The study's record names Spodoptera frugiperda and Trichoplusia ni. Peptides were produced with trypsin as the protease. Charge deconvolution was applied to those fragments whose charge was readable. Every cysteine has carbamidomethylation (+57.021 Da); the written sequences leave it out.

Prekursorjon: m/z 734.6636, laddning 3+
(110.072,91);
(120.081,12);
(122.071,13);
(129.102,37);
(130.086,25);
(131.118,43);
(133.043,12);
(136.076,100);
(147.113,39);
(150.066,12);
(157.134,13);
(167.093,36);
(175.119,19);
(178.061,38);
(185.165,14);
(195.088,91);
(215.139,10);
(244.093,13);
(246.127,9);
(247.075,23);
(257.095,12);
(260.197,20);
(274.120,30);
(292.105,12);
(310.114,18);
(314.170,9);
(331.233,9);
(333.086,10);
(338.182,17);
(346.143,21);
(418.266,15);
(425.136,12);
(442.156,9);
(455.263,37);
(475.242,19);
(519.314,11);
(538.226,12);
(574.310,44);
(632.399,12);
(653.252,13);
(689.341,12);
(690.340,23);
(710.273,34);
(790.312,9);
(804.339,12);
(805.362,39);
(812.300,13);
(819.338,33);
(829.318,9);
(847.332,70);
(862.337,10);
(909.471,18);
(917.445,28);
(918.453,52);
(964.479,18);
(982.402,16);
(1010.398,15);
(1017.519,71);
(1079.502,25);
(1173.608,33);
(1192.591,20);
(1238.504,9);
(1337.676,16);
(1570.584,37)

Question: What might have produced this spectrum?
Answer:
1) GHDDLGDHYLDCGDLTSALK - very high, 99%

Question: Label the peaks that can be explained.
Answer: 110.072 = imm. H, 129.102 = y1-H2O, 130.086 = y1-NH3, 133.043 = imm. C(cam), 136.076 = imm. Y, 147.113 = y1, 167.093 = a2, 195.088 = b2, 215.139 = internal-LT, 260.197 = y2, 292.105 = b3-H2O, 310.114 = b3, 331.233 = y3, 333.086 = internal-DCG, 418.266 = y4, 519.314 = y5, 538.226 = b5, 632.399 = y6, 710.273 = b7, 819.338 = a8, 829.318 = b8-H2O, 847.332 = b8, 964.479 = y9, 982.402 = a9, 1010.398 = b9, 1079.502 = y10, 1192.591 = y11, 1238.504 = b11, 1570.584 = b14